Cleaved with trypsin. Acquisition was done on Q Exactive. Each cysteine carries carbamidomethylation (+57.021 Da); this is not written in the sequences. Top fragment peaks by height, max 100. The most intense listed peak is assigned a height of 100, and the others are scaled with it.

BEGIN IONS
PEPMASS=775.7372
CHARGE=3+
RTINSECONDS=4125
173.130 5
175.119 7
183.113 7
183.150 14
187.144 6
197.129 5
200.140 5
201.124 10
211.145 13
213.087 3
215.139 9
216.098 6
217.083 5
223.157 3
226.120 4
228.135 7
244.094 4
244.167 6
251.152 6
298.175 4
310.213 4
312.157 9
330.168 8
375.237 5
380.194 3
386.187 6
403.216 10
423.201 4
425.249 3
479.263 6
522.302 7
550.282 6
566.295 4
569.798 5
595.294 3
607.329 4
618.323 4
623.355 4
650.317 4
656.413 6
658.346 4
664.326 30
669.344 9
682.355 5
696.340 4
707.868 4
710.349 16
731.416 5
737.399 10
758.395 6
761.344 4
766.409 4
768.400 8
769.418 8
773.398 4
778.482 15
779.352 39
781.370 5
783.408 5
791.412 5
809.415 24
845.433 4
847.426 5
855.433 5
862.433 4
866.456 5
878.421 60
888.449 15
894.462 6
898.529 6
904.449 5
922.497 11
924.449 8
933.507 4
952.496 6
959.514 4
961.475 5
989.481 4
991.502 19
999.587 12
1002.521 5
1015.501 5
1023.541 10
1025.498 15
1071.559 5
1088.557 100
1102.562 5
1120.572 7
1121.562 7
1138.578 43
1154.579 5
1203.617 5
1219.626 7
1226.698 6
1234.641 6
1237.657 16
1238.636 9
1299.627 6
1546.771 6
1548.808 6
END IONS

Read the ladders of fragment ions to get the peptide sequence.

The precursor appears at m/z 775.7372 with charge 3+; its neutral mass is 2324.190 Da.

Start at 19.018 (water plus a proton) and follow the y series from the C-terminus:
y1 175.119: +156.101 = R
y3 403.216: +228.097 = a gap (could be D + L/I, or E + V, or M + P, or N + N, in either order)
y4 550.282: +147.066 = F
y5 664.326: +114.044 = N
y6 779.352: +115.026 = D
y7 878.421: +99.069 = V
y8 991.502: +113.081 = L/I
y9 1088.557: +97.055 = P
From the last y ion to the intact peptide (MH+): 1236.64 = unidentified residues

b ladder as read from the N-terminus, with a proton (1.007) as the base:
b2 215.139: +214.132 = a gap (could be L/I + T, in either order)
b? 710.349: +495.210 = unidentified residues
b? 809.415: +99.066 = V
b? 922.497: +113.082 = L/I
b? 1023.541: +101.044 = T
b? 1138.578: +115.037 = D
b? 1237.657: +99.079 = V

Partial sequence: [214.132 Da][495.210 Da]VLTDVPLVDNF[228.097 Da]R. L is written for L/I.

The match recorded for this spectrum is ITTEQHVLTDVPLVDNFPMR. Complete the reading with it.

214.132 = IT (calculated 214.132)
495.210 = TEQH (calculated 495.208)
228.097 = PM (calculated 228.093)
Whole peptide: calculated 2324.183 Da, measured 2324.190.

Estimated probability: 0.99
Identified fragments: 175.12 (y1), 403.22 (y3), 550.28 (y4), 664.33 (y5), 779.35 (y6), 878.42 (y7), 991.50 (y8), 1088.56 (y9), 215.14 (b2), 710.35 (b6), 809.42 (b7), 922.50 (b8), 1023.54 (b9), 1138.58 (b10), 569.80 (b10++), 1237.66 (b11), 386.19 (y3-NH3), 761.34 (y6-H2O), 197.13 (b2-H2O), 298.18 (b3-H2O), 791.41 (b7-H2O), 1120.57 (b10-H2O), 1121.56 (b10-NH3), 1219.63 (b11-H2O), 187.14 (a2), 682.36 (a6), 183.15 (int(PL-CO)), 211.15 (int(PL)), 217.08 (int(TD)), 310.21 (int(VPL)), 312.16 (int(DVP)), 330.17 (int(LTD))